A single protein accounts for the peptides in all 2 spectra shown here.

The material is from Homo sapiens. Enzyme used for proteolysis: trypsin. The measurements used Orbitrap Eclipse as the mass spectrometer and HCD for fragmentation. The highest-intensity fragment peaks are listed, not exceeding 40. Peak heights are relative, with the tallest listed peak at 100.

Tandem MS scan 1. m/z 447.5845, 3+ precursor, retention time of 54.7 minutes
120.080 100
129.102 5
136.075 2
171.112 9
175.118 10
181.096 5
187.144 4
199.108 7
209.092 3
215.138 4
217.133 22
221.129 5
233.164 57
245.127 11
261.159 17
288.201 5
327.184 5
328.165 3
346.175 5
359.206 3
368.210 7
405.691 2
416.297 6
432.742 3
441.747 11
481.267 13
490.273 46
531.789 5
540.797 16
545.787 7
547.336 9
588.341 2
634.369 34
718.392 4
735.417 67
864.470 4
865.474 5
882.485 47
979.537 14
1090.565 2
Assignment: FLTPFTSMKLR (99%)
Peak assignments:
  120.080 F immonium
  735.417 y6
  233.164 a2
  882.485 y7
  490.273 y8²⁺
  634.369 y5
  217.133 int. PF-CO
  261.159 b2
  540.797 y9²⁺
  979.537 y8
  481.267 y8-H2O²⁺
  441.747 y7²⁺
  245.127 int. PF
  175.118 y1
  171.112 int. TP-CO
  547.336 y4
  368.210 y6²⁺
  199.108 int. TP
  416.297 y3
  346.175 int. TPF
  181.096 int. TP-H2O
  327.184 y8³⁺
  288.201 y2
  531.789 y9-H2O²⁺
  864.470 y7-H2O
  718.392 y6-NH3
  215.138 int. LT
  187.144 int. LT-CO
  432.742 y7-H2O²⁺
  328.165 int. TPF-H2O
  359.206 y6-H2O²⁺

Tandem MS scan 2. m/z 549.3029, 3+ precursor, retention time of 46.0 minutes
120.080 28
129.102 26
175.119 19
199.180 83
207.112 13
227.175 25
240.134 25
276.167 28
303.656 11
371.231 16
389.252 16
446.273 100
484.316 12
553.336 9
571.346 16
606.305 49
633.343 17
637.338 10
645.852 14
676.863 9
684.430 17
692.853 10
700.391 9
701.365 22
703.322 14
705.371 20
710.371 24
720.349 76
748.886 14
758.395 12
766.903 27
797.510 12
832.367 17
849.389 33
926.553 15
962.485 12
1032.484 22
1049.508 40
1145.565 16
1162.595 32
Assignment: LLEKLSLENC(+57.02)GLTR (99%)
Peak assignments:
  446.273 y4
  199.180 a2
  720.349 y6
  606.305 y5
  1049.508 y9
  849.389 y7
  1162.595 y10
  276.167 y2
  766.903 y13²⁺
  227.175 b2
  710.371 y12²⁺
  1032.484 y9-NH3
  701.365 y12-H2O²⁺
  175.119 y1
  832.367 y7-NH3
  684.430 b6
  389.252 y3
  1145.565 y10-NH3
  371.231 int. LEK
  926.553 b8
  645.852 y11²⁺
  703.322 y6-NH3
  758.395 y13-NH3²⁺
  962.485 y8
  797.510 b7
  484.316 b4
  303.656 y5²⁺
  637.338 y11-NH3²⁺
  676.863 b12-H2O²⁺

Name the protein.
Inter-alpha-trypsin inhibitor heavy chain H5 (ITIH5, Q86UX2).

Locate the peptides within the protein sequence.
LLEKLSLENCGLTR (446-459), FLTPFTSMKLR (614-624).

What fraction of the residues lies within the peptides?
25 of its 942 residues (3%).